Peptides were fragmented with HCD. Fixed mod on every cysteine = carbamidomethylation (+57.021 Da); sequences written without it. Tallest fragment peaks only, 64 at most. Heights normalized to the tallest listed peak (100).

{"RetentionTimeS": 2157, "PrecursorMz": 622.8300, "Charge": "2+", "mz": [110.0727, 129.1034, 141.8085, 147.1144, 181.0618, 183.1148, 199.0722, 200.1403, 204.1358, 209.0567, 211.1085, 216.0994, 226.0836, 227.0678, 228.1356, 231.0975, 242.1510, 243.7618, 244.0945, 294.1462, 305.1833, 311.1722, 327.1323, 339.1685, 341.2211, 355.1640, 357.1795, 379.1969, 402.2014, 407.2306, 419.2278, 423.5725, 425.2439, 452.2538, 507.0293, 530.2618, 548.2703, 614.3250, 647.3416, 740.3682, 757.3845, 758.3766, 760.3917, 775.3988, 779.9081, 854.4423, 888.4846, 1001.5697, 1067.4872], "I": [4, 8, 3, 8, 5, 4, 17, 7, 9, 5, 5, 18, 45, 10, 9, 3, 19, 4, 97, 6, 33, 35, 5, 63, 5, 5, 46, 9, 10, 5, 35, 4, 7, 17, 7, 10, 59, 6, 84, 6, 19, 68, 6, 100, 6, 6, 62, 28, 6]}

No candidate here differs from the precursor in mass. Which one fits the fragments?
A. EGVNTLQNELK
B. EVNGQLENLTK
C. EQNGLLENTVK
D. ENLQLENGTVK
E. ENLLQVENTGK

ENLLQVENTGK (E).

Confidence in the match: almost certain
Explained peaks: y1 147.11; y2 204.14; y3 305.18; y4 419.23; y5 548.27; y6 647.34; y7 775.40; y8 888.48; y9 1001.57; b2 244.09; b3 357.18; y1-H2O 129.10; y4-NH3 402.20; y5-H2O 530.26; y7-H2O 757.38; y7-NH3 758.38; y7-H2O++ 379.20; b2-H2O 226.08; b2-NH3 227.07; b3-H2O 339.17; b4-H2O 452.25; a2 216.10; precursor-NH3++ 614.33; internal NL-CO 200.14; internal NL 228.14; internal LQ 242.15; internal NLL 341.22